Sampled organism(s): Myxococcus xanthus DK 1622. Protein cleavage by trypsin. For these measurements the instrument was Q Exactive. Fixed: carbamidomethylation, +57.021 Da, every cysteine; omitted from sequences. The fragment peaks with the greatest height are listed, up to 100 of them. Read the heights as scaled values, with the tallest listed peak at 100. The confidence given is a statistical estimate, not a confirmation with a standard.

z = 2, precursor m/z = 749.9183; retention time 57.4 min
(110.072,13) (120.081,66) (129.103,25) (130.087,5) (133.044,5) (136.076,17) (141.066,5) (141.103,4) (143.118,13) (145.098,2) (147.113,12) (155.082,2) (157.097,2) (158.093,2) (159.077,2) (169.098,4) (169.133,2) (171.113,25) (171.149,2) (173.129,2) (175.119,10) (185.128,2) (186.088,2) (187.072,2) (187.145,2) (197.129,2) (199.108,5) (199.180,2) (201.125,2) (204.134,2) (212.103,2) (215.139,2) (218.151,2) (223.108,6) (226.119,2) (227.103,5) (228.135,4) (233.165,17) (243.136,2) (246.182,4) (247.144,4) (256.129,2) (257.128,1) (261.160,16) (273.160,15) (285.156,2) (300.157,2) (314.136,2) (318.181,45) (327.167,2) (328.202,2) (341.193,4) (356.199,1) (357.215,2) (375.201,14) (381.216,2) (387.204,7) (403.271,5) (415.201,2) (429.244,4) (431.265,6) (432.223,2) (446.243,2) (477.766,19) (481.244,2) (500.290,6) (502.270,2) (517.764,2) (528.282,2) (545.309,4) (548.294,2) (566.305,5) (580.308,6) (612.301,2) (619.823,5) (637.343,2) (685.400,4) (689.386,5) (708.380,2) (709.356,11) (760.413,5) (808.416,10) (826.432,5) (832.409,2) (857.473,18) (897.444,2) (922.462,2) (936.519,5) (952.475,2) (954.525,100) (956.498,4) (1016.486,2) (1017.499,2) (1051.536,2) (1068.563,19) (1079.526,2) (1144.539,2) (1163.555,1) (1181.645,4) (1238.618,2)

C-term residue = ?
K = lysine.

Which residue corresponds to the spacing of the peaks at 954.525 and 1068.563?
Subtraction gives 114.038, which matches the residue mass of asparagine (N) (114.043).

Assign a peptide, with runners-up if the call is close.
AVFLNPPASQVEVK
Match confidence: secure, 99%
Lower-ranked matches: none close

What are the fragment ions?
147.11 [y1+], 246.18 [y2+], 689.39 [y6+], 760.41 [y7+], 857.47 [y8+], 429.24 [y8++], 954.53 [y9+], 477.77 [y9++], 1068.56 [y10+], 1181.65 [y11+], 171.11 [b2+], 318.18 [b3+], 431.27 [b4+], 545.31 [b5+], 129.10 [y1-H2O+], 130.09 [y1-NH3+], 357.22 [y3-H2O+], 936.52 [y9-H2O+], 1051.54 [y10-NH3+], 528.28 [b5-NH3+], 143.12 [a2+], 403.27 [a4+], 141.07 [internal AS-H2O], 141.10 [internal PA-CO], 159.08 [internal AS], 169.10 [internal PA], 212.10 [internal NP], 228.14 [internal LN], 233.17 [internal FL-CO], 247.14 [internal VF], 256.13 [internal PAS], 261.16 [internal FL], 375.20 [internal FLN], 481.24 [internal PPASQ], 580.31 [internal PPASQV], 612.30 [internal PASQVE], 120.08 [immonium F]